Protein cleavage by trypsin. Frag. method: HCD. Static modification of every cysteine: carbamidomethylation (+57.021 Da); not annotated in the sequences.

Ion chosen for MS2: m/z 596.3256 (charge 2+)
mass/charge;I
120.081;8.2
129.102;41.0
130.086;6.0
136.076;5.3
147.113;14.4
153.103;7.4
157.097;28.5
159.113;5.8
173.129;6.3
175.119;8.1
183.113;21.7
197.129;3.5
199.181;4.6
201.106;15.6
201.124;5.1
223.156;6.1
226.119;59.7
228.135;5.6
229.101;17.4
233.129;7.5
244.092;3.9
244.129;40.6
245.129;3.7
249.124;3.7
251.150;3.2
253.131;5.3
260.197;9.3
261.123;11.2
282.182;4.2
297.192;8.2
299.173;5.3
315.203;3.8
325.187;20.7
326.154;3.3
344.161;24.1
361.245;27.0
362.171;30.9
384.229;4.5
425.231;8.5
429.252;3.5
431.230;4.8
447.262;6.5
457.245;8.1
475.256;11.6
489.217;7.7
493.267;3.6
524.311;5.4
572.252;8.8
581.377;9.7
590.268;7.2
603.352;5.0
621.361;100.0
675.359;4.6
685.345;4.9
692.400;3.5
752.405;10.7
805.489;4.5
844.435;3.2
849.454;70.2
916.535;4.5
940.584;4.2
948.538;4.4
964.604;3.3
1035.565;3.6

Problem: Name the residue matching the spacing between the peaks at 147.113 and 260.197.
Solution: It works out to 113.084, which fits leucine or isoleucine (L/I) (residue mass 113.084).

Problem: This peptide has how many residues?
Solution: Residue count: 10.

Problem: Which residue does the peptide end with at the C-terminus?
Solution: Residue: lysine (K).

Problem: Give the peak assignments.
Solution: y(1) +K = 147.11 | y(2) +L = 260.20 | y(3) +T = 361.25 | y(4) +Y = 524.31 | y(5) +P = 621.36 | y(6) +M = 752.41 | y(7) +P = 849.45 | y(7)^2 = 425.23 | b(1) +[+43.0058]-L = 157.10 | b(2) +S = 244.13 | y(1)-NH3 = 130.09 | y(5)-H2O = 603.35 | b(2)-H2O = 226.12 | b(3)-H2O = 325.19 | a(1) = 129.10 | a(3) = 315.20 | internal-VP = 197.13 | internal-PM-CO = 201.11 | internal-PM = 229.10 | internal-PY-CO = 233.13 | internal-PY = 261.12 | internal-PMP = 326.15 | internal-PYT-H2O = 344.16 | internal-PYT = 362.17 | internal-PYTL = 475.26 | internal-PMPY = 489.22 | internal-PMPYT = 590.27 | Imm-Y = 136.08

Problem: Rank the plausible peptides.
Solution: [+43.0058]-LSVPMPYTLK (prob. 99%)

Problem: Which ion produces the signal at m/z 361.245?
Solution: m/z 361.245, ion y(3), the last 3 residues (TLK), charge 1+.

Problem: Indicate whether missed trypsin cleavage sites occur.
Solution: Count: 0.

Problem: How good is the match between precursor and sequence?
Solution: The error is -0.2 ppm relative to the theoretical m/z of 596.3257.

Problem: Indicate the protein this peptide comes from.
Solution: Neutrophil cytosol factor 2 (NCF2, P19878), residues 346 to 355.